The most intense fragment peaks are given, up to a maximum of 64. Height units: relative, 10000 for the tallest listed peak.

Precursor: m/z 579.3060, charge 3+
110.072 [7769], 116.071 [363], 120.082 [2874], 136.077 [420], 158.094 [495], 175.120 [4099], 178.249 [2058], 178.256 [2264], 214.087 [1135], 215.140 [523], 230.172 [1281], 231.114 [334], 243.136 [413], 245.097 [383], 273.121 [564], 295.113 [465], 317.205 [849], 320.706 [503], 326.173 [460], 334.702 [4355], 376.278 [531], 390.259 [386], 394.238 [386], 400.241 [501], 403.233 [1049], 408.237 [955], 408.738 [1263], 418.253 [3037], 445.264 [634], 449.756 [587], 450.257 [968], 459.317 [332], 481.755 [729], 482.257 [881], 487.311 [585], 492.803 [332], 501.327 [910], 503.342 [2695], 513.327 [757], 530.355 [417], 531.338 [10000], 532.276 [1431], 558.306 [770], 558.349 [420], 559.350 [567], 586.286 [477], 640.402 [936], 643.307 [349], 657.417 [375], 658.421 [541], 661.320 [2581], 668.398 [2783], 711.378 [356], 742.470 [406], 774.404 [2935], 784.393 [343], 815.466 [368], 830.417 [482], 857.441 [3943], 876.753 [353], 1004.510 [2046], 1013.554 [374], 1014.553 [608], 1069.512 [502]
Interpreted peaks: 175.120 = y1, 403.233 = y3, 532.276 = y4, 661.320 = y5, 774.404 = y6, 317.205 = b1, 418.253 = b2, 531.338 = b3, 668.398 = b4, 334.702 = b4++, 815.466 = b5, 408.237 = b5++, 481.755 = b6++, 158.094 = y1-NH3, 273.121 = y2-NH3, 643.307 = y5-H2O, 857.441 = y7-CH4SO, 1004.510 = y8-CH4SO, 400.241 = b2-H2O, 513.327 = b3-H2O, 390.259 = a2, 503.342 = a3, 640.402 = a4, 215.140 = int. TL, 243.136 = int. IE, 295.113 = int. FM[Oxidation], 110.072 = imm(H), 120.082 = imm(F), 230.172 = tag ion, 482.257 = b6++ isotope
Peptide: [TMT6plex]-STLHFM[Oxidation]IEELDR, almost certain, 99%
PTMs: a TMT 6/10/11-plex tag on the N-terminus and oxidation on M6 | Monoisotopic mass: 1734.8814 Da | Error: +8.5 ppm | Share of listed intensity explained: 74% | From protein: histidine kinase (Dhaf_3229, B8G1J5) | Position in protein: 430-441 | Organism: Desulfitobacterium hafniense | Neutral mass: 1734.896 Da | Order not fixed by the main ion series: L10-D11

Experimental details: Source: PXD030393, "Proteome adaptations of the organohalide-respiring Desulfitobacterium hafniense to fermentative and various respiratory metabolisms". The sample was obtained from Desulfitobacterium hafniense DCB-2. Recorded for this sample: strain: DCB-2; material: cells; extract: OFF-Gel peptide fraction; fraction: 03. Digest: trypsin. Run on Orbitrap Fusion Lumos, fragmented with HCD.